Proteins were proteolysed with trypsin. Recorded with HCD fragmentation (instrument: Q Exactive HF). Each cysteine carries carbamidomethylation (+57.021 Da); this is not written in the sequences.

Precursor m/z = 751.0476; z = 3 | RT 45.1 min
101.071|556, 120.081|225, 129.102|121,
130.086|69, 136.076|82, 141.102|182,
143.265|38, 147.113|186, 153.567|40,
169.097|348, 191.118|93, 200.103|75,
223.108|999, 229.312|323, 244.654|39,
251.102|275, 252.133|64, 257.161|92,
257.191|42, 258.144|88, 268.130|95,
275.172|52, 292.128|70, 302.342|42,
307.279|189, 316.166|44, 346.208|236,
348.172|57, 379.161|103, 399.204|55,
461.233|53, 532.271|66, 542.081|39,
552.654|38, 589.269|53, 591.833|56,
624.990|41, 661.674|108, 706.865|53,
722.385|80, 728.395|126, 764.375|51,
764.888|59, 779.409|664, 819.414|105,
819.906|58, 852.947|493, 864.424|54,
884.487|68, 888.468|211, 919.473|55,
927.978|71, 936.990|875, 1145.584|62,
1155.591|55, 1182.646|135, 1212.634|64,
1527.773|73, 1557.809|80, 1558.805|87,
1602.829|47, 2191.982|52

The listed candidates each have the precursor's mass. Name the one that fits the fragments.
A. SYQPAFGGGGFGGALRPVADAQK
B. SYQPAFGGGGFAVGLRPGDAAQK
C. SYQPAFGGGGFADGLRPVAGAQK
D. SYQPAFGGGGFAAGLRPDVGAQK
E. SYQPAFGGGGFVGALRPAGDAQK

Final answer: A, SYQPAFGGGGFGGALRPVADAQK. Matching b and y ions: 17 for A, 14 for B, 13 for C, 13 for D and 14 for E.

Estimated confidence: 0.99
Peaks accounted for: y1 (147.113) | y2 (275.172) | y3 (346.208) | y4 (461.233) | y5 (532.271) | y7 (728.395) | y8 (884.487) | y12 (1182.646) | y12^2+ (591.833) | y15^2+ (722.385) | y17 (1557.809) | y17^2+ (779.409) | y18^2+ (852.947) | y19^2+ (888.468) | y20^2+ (936.990) | y20^3+ (624.990) | b2 (251.102) | b3 (379.161) | y1-18 (129.102) | y1-17 (130.086) | y2-18 (257.161) | y2-17 (258.144) | y20-18^2+ (927.978) | a2 (223.108) | internal PA-28 (141.102) | internal PA (169.097) | internal AQ (200.103) | internal YQ (292.128) | internal PAF (316.166) | imm Q (101.071) | imm F (120.081) | imm Y (136.076) | y17 M+1 (1558.805)